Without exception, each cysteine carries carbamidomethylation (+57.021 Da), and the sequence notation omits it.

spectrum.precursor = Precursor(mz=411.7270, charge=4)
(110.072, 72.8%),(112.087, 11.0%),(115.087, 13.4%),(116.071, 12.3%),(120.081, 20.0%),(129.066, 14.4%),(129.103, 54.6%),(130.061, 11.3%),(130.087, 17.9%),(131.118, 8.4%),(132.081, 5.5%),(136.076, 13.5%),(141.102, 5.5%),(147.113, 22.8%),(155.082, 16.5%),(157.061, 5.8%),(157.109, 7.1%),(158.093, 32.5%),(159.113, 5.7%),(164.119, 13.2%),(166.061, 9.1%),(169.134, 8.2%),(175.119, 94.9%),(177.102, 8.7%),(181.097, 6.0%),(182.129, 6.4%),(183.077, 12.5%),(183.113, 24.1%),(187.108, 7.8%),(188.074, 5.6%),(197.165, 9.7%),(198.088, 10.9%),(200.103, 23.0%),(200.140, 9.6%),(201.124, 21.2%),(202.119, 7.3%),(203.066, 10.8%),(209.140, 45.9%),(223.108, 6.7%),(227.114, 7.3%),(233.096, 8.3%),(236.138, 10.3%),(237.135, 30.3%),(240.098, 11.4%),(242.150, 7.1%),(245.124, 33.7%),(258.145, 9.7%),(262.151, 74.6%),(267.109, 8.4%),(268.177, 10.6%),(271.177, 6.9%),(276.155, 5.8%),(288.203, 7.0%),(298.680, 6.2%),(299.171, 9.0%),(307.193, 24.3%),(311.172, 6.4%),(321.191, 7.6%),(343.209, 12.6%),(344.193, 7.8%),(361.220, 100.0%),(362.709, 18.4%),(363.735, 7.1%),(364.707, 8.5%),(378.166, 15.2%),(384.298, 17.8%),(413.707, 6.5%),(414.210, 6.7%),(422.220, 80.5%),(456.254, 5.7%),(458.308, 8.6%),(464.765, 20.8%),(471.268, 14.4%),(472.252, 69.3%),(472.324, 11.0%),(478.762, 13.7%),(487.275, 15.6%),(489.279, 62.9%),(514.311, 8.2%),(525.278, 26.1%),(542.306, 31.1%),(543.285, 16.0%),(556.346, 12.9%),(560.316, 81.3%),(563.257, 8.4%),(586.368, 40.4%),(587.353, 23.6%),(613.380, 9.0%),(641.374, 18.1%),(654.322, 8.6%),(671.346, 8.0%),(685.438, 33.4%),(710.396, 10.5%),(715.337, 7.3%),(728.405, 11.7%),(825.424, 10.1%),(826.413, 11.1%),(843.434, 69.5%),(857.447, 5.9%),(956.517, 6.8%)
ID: KRQEVSDLQAQVSR, probability 99%
Formula: C67H118N24O24 | Calculated monoisotopic mass: 1642.8751 Da | Error: +2.3 ppm | Explained intensity: 54% | Bond coverage: 10 of 13 | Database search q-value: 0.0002
Annotated peaks:
| m/z | ion |
|---|---|
| 175.119 | y1 +R |
| 262.151 | y2 +S |
| 361.220 | y3 +V |
| 489.279 | y4 +Q |
| 560.316 | y5 +A |
| 542.306 | b4 |
| 641.374 | b5 +V |
| 321.191 | b5 2+ |
| 728.405 | b6 +S |
| 364.707 | b6 2+ |
| 843.434 | b7 +D |
| 422.220 | b7 2+ |
| 956.517 | b8 +L |
| 478.762 | b8 2+ |
| 157.109 | y1-H2O |
| 158.093 | y1-NH3 |
| 245.124 | y2-NH3 |
| 343.209 | y3-H2O |
| 344.193 | y3-NH3 |
| 471.268 | y4-H2O |
| 472.252 | y4-NH3 |
| 236.138 | y4-H2O 2+ |
| 543.285 | y5-NH3 |
| 671.346 | y6-NH3 |
| 268.177 | b2-NH3 |
| 525.278 | b4-NH3 |
| 710.396 | b6-H2O |
| 825.424 | b7-H2O |
| 826.413 | b7-NH3 |
| 413.707 | b7-NH3 2+ |
| 514.311 | a4 |
| 613.380 | a5 |
| 159.113 | internal VS-CO |
| 187.108 | internal VS |
| 200.103 | internal QA |
| 203.066 | internal SD |
| 242.150 | internal LQ |
| 299.171 | internal AQV |
| 414.210 | internal RQE |
| 112.087 | immonium R-NH3 |

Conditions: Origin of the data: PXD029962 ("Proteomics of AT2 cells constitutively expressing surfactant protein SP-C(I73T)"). Biological source: Mus musculus. Experimental condition: strain: C57BL/6J; material: isolated lung alveolar type 2 cells; genotype: Sftpc I73T knock-in (I73T/CreERT). The digesting enzyme was trypsin. MS2 spectra: HCD, acquired on Q Exactive HF.